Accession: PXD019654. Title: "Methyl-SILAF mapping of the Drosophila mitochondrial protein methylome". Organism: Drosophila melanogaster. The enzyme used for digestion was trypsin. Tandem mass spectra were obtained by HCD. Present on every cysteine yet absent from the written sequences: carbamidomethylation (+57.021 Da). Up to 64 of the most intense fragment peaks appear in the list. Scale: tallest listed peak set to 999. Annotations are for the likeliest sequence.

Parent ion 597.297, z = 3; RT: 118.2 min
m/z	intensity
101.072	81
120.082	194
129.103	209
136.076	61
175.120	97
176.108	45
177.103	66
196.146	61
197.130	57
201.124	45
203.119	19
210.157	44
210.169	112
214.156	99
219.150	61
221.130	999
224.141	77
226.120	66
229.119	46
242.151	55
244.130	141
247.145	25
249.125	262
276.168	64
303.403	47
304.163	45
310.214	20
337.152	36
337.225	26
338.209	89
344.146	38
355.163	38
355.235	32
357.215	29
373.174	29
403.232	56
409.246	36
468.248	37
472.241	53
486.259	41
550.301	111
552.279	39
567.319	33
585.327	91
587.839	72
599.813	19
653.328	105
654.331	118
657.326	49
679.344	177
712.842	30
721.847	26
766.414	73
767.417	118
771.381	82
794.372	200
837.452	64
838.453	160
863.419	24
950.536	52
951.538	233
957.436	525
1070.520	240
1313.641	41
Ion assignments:
175.120: y1
304.163: y2
403.232: y3
550.301: y4
679.344: y5
794.372: y6
957.436: y7
1070.520: y8
599.813: y9++
1313.641: y10
657.326: y10++
721.847: y11++
771.381: y12++
249.125: b2
712.842: y11-H2O++
221.130: a2
201.124: int(VE-CO)
219.150: int(FV-CO)
229.119: int(VE)
244.130: int(DK)
247.145: int(FV)
344.146: int(VED)
355.163: int(EDK-H2O)
357.215: int(DKI)
373.174: int(EDK)
472.241: int(VEDK)
486.259: int(EDKI)
120.082: immonium F
136.076: immonium Y
Suggested sequence: TFVEDKIYDEFVER [0.99]
Mods: none
Chemical formula: C82H120N18O27
Monoisotopic mass: 1788.8570 Da
Intensity explained: 60%
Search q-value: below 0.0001
Measured neutral mass: 1788.869 Da
Residues the ladder does not order: T1-F2
Probably co-isolated: QLLALTFETR (2+, m/z 596.34): b2 242.151, y2 276.168, b3 355.235, y4 552.279, y5 653.328, y6 766.414, y7 837.452, y8 950.536